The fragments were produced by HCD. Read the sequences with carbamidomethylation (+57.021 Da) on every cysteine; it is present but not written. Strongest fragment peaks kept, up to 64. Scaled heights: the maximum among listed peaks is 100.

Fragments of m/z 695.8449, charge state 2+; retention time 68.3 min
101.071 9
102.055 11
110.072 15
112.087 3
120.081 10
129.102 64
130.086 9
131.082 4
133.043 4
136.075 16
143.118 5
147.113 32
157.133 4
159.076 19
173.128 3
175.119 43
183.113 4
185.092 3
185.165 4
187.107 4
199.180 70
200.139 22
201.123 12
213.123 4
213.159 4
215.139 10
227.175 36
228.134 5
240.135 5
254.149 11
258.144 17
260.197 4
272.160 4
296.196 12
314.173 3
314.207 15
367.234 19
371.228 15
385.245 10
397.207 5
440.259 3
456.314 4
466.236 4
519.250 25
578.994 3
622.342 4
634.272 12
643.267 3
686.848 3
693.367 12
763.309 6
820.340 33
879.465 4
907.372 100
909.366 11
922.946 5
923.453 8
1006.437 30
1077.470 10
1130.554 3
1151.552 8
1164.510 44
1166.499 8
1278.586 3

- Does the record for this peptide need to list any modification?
  None to report.

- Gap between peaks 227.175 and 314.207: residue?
  The separation is 87.032, consistent with serine (S) at residue mass 87.032.

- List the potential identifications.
    LLSAVSGEDTQDR | very strong, 99%

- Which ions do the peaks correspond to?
  immonium Q = 101.071; immonium E = 102.055; immonium R-NH3 = 112.087; internal-SA-CO = 131.082; internal-SA = 159.076; internal-LS-CO = 173.128; y1 = 175.119; internal-LS-H2O = 183.113; internal-VS = 187.107; a2 = 199.180; internal-LS = 201.123; b2 = 227.175; internal-SAV-H2O = 240.135; internal-LSA-H2O = 254.149; internal-SAV = 258.144; internal-LSA = 272.160; b3-H2O = 296.196; b3 = 314.207; b4-H2O = 367.234; internal-LSAV = 371.228; b4 = 385.245; y4 = 519.250; y5 = 634.272; y6 = 763.309; y7 = 820.340; y8 = 907.372; y9 = 1006.437; y10 = 1077.470; y11 = 1164.510

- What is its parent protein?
  Eukaryotic translation initiation factor 3 subunit A (EIF3A, Q14152), residues 128 to 140.